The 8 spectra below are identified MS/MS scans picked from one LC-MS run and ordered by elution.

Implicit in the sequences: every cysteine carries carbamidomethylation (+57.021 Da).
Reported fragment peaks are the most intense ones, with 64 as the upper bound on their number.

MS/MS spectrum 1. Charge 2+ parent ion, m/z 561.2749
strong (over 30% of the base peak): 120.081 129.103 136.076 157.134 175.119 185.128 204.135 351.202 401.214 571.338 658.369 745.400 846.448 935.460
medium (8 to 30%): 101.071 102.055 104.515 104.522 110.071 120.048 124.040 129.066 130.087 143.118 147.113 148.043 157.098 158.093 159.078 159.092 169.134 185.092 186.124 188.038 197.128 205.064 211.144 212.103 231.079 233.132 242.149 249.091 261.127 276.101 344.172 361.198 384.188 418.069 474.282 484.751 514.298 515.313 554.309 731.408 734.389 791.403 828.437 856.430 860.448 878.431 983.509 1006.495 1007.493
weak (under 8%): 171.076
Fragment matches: 175.12 y1 +R, 361.20 y2 +W, 474.28 y3 +L, 571.34 y4 +P, 658.37 y5 +S, 745.40 y6 +S, 846.45 y7 +T, 129.07 b2 +AG, 276.10 b3 +M(ox), 158.09 y1-NH3, 344.17 y2-NH3, 554.31 y4-NH3, 828.44 y7-H2O, 212.10 b3-CH4SO, 101.07 a2, 159.09 imm(W)
Peptide call: AGM(ox)TSSPLWR, probability 0.99
Protein: Large ribosomal subunit protein uL4 (rplD, Q7WRC4)
Probably co-isolated: IAGSGGYLPER (2+, m/z 560.29): 185.13 b2, 242.15 b3, 401.21 y3, 514.30 y4, 734.39 y6, 791.40 y7, 935.46 y9, 1006.50 y10

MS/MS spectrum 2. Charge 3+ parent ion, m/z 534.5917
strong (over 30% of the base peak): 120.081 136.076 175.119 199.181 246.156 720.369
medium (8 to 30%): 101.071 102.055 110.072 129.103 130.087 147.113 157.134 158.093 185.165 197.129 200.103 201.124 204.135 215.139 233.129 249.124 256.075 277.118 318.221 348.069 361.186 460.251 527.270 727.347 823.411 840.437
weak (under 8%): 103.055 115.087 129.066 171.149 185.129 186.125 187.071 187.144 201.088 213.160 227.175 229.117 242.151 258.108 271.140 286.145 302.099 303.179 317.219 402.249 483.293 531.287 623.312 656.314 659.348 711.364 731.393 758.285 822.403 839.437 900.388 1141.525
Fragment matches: 175.12 y1 +R, 527.27 y4 +HQS, 656.31 y5 +E, 727.35 y6 +A, 840.44 y7 +L, 1141.53 y10 +DGE, 277.12 b2 +FE, 158.09 y1-NH3, 823.41 y7-NH3, 249.12 a2, 302.10 internal-DGE, 101.07 imm(Q), 102.06 imm(E), 110.07 imm(H), 120.08 imm(F)
Peptide call: FEALDGELAEHQSR, probability 0.98
Protein: Chromosome partition protein Smc (smc, A0ABR4RM07)

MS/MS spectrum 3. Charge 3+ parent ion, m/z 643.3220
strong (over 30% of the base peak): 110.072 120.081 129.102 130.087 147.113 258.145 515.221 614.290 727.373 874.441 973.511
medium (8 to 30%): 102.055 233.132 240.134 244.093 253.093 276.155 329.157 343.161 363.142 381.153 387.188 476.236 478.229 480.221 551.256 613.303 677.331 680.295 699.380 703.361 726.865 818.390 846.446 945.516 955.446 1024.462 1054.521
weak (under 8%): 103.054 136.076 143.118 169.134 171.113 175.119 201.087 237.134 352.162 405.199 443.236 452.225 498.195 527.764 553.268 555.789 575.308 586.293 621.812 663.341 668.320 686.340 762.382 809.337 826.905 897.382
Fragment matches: 147.11 y1 +K, 276.16 y2 +E, 405.20 y3 +E, 476.24 y4 +A, 575.31 y5 +V, 703.36 y6 +Q, 818.39 y7 +D, 955.45 y8 +H, 478.23 y8++, 1054.52 y9 +V, 527.76 y9++, 329.16 b3 +RGD, 515.22 b5 +AD, 614.29 b6 +V, 727.37 b7 +L, 874.44 b8 +F, 973.51 b9 +V, 555.79 b10++ +H, 613.30 b11++ +D, 677.33 b12++ +Q, 726.87 b13++ +V, 762.38 b14++ +A, 826.91 b15++ +E, 129.10 y1-H2O, 130.09 y1-NH3, 258.15 y2-H2O, 387.19 y3-H2O, 686.34 y6-NH3, 498.20 b5-NH3, 668.32 b12-H2O++, 586.29 a6, 699.38 a7, 846.45 a8, 945.52 a9, 143.12 internal-VA-CO, 171.11 internal-VA, 201.09 internal-AE, 237.13 internal-VH, 244.09 internal-DQ, 253.09 internal-HD, 343.16 internal-DQV, 352.16 internal-VHD, 381.15 internal-HDQ, 480.22 internal-VHDQ, 102.06 imm(E), 110.07 imm(H), 120.08 imm(F)
Peptide call: RGDADVLFVHDQVAEEK, probability 0.99
Protein: Tungstate ABC transporter, tungstate-binding protein (tupA, A0ABR4RC06)

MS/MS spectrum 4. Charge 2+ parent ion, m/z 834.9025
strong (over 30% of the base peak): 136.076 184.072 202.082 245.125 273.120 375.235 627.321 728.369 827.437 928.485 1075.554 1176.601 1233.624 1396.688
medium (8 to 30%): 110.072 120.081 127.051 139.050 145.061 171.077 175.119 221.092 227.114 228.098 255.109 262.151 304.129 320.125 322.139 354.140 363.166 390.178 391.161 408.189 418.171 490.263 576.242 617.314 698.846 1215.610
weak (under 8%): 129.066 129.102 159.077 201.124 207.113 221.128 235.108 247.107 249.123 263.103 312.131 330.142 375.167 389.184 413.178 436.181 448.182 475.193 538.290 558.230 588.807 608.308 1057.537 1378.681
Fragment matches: 175.12 y1 +R, 262.15 y2 +S, 375.24 y3 +I, 490.26 y4 +D, 627.32 y5 +H, 728.37 y6 +T, 827.44 y7 +V, 928.49 y8 +T, 1075.55 y9 +F, 1176.60 y10 +T, 588.81 y10++, 1233.62 y11 +G, 617.31 y11++, 1396.69 y12 +Y, 698.85 y12++, 145.06 b2 +GS, 202.08 b3 +G, 273.12 b4 +A, 436.18 b5 +Y, 245.13 y2-NH3, 1057.54 y9-H2O, 1215.61 y11-H2O, 608.31 y11-H2O++, 1378.68 y12-H2O, 127.05 b2-H2O, 184.07 b3-H2O, 255.11 b4-H2O, 418.17 b5-H2O, 475.19 b6-H2O, 576.24 b7-H2O, 408.19 a5, 129.07 internal-GA, 159.08 internal-GT, 201.12 internal-TV, 207.11 internal-AY-CO, 221.09 internal-YG, 221.13 internal-TF-CO, 235.11 internal-AY, 249.12 internal-TF, 304.13 internal-YGT-H2O, 322.14 internal-YGT, 354.14 internal-THD, 110.07 imm(H), 120.08 imm(F), 136.08 imm(Y)
Peptide call: GSGAYGTFTVTHDISR, probability 0.99
Protein: Catalase (katA, P0A324)

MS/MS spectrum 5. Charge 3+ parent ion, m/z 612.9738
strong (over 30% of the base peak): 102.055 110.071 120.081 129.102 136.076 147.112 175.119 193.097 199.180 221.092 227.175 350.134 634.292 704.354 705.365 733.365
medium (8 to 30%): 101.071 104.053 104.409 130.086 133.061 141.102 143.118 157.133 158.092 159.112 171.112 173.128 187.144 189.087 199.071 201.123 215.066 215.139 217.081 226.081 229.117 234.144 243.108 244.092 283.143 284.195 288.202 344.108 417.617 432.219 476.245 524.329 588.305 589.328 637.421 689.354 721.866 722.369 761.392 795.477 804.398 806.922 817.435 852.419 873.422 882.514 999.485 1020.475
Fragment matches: 147.11 y1 +K, 234.14 y2 +S, 476.25 y4 +NQ, 589.33 y5 +L, 704.35 y6 +D, 817.44 y7 +L, 634.29 b6, 733.37 b7 +V, 804.40 b8 +A, 1020.48 b10 +SE, 129.10 y1-H2O, 130.09 y1-NH3, 873.42 b9-H2O, 705.37 a7, 101.07 imm(Q), 102.06 imm(E), 120.08 imm(F)
Peptide call: TRFDGGVASELDLNQSK, probability 0.99
Protein: Outer membrane efflux protein OprM (oprM_2, A0ABR4RAI7)

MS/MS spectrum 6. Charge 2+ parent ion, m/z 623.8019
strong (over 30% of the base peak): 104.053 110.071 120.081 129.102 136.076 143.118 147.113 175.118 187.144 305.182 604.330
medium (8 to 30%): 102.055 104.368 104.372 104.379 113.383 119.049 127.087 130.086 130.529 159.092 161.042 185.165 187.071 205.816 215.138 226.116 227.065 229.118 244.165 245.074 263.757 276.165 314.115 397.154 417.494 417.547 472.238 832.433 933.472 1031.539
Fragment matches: 147.11 y1 +K, 305.18 y3 +SA, 604.33 y6 +GLE, 832.43 y8 +DI, 933.47 y9 +T, 314.12 b3 +(pyro)-QAM, 129.10 y1-H2O, 130.09 y1-NH3, 397.15 b4-H2O, 102.06 imm(E), 104.05 imm(M)
Peptide call: (pyro)-QAMTDIGLESAK, probability 0.90
Protein: Carbamoyl phosphate synthase large chain (carB, A0ABR4R870)

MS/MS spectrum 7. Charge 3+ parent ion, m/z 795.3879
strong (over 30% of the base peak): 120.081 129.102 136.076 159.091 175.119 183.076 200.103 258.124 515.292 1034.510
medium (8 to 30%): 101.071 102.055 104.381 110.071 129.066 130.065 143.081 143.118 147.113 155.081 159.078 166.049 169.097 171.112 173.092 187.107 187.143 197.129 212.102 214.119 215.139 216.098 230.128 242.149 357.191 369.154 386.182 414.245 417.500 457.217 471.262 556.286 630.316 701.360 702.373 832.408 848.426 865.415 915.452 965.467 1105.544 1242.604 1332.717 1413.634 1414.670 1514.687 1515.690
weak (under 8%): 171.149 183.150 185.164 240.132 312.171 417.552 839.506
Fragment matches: 175.12 y1 +R, 414.25 y4 +PAA, 515.29 y5 +T, 630.32 y6 +D, 701.36 y7 +A, 848.43 y8 +F, 1034.51 y9 +W, 1105.54 y10 +A, 1242.60 y11 +H, 1514.69 y14 +TGN, 865.42 y16++ +SQ, 200.10 b2 +AQ, 386.18 b3 +W, 457.22 b4 +A, 556.29 b5 +V, 183.08 b2-NH3, 369.15 b3-NH3, 143.08 internal-AA, 143.12 internal-AV-CO, 169.10 internal-PA, 171.11 internal-AV, 187.11 internal-VS, 216.10 internal-SQ, 230.13 internal-WA-CO, 240.13 internal-PAA, 258.12 internal-WA, 357.19 internal-WAV, 101.07 imm(Q), 110.07 imm(H), 120.08 imm(F), 159.09 imm(W), 1515.69 y14 isotope
Peptide call: AQWAVVSQTGNHAWFADTPAAR, probability 0.99
Protein: Bifunctional protein PutA (putA, A0A0H3LL36)

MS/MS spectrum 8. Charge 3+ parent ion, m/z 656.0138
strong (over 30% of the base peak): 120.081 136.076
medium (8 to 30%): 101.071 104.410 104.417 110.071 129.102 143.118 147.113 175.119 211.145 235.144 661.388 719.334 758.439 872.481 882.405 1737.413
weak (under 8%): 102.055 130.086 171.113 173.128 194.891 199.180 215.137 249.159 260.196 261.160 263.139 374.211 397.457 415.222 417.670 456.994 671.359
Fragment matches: 147.11 y1 +K, 260.20 y2 +L, 661.39 y6, 758.44 y7 +P, 872.48 y8 +N, 719.33 b7, 882.41 b8 +Y, 130.09 y1-NH3, 129.10 a2, 235.14 internal-YV-CO, 263.14 internal-YV, 101.07 imm(Q), 136.08 imm(Y)
Peptide call: VGYVDGQYVLNPTATQLK, probability 0.90
Protein: Polyribonucleotide nucleotidyltransferase (pnp, Q7WCQ0)

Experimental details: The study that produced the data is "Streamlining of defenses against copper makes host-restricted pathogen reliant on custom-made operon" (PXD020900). Species of origin: Bordetella bronchiseptica. Recorded for this sample: material: cells; medium: Stainer-Scholte medium. Proteins were cut into peptides with trypsin. The instrument was Q Exactive.